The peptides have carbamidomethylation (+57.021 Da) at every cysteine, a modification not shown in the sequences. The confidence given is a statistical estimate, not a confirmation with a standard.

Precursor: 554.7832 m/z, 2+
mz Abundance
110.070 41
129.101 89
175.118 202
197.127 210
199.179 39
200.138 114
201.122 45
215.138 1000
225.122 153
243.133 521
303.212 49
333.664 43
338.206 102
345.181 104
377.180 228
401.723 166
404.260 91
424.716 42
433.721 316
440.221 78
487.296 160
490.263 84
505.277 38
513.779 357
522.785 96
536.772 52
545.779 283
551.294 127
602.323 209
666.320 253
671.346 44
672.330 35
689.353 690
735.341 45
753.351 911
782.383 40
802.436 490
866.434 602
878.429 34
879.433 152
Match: ELLSDM[Oxidation]TKR (confident, 99%)
Protein match: Transcriptional regulator-like protein (Fjoh_4390, A5FBM5)
Position in protein: 47-55
Taxon: Flavobacterium johnsoniae
Precursor neutral mass: 1107.552 Da
Identified fragments: 175.118 -> y1+; 201.122 -> LS internal; 215.138 -> a2+; 225.122 -> b2-H2O+; 243.133 -> b2+; 303.212 -> y2+; 333.664 -> y5++; 338.206 -> b3-H2O+; 345.181 -> y6-CH4SO++; 377.180 -> y6++; 401.723 -> y7-CH4SO++; 404.260 -> y3+; 424.716 -> y7-H2O++; 433.721 -> y7++; 487.296 -> y4-CH4SO+; 490.263 -> y8++; 522.785 -> precursor-CH4SO++; 545.779 -> precursor-H2O++; 551.294 -> y4+; 602.323 -> y5-CH4SO+; 666.320 -> y5+; 689.353 -> y6-CH4SO+; 735.341 -> y6-H2O+; 753.351 -> y6+; 802.436 -> y7-CH4SO+; 866.434 -> y7+

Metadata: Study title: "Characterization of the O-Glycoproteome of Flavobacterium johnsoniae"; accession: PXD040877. This one is from Flavobacterium johnsoniae UW101. Sample conditions: strain: UW101; material: soluble fraction; extract: SDS-PAGE gel bands, trypsin digest. Digestion was done with trypsin. The peptides were measured on Orbitrap Fusion Lumos.